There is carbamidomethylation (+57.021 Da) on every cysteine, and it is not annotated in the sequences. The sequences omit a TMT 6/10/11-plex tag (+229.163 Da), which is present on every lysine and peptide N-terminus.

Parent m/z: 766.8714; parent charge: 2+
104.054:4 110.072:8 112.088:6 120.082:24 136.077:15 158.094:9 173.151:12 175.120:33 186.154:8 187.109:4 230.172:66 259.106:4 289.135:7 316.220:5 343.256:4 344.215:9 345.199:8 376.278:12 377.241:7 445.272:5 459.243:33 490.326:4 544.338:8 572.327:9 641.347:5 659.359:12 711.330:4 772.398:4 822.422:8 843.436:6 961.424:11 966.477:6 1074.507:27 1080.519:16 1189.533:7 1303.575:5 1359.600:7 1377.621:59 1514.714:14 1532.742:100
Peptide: NDLSYSGNFMR (0.99)
Modifications: only the fixed ones
Chemical formula: C63[13C]4H102N17[15N]O21S
Calculated monoisotopic mass: 1531.7292 Da
Mass error: -0.6 ppm
Share of listed intensity explained: 71%
Cleavages seen: 8 of 10
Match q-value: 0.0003
Source protein: Citrate synthase (cisY, Q0K8G2)
Residues: 194-204
Taxon: Cupriavidus necator
Residues the ladder does not order: S6-G7, F9-M10
Annotated peaks: 104.05 [M immonium], 112.09 [R-NH3 immonium], 120.08 [F immonium], 136.08 [Y immonium], 158.09 [y1-NH3], 175.12 [y1], 230.17 [intact tag], 259.11 [internal SGN], 289.14 [y2-NH3], 316.22 [a1], 344.22 [b1], 459.24 [b2], 572.33 [b3], 641.35 [b4-H2O], 659.36 [b4], 711.33 [y6], 822.42 [b5], 961.42 [y8], 966.48 [b7], 1074.51 [y9], 1080.52 [b8], 1189.53 [y10], 1532.74 [precursor]

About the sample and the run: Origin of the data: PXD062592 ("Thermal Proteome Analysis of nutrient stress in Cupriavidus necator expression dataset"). The origin of the sample is Cupriavidus necator H16. Experimental condition: strain: H16; material: cells. Proteolysis: trypsin. The instrument was Q Exactive. Processing: isotope clusters collapsed and converted to charge 1; other peaks left as measured.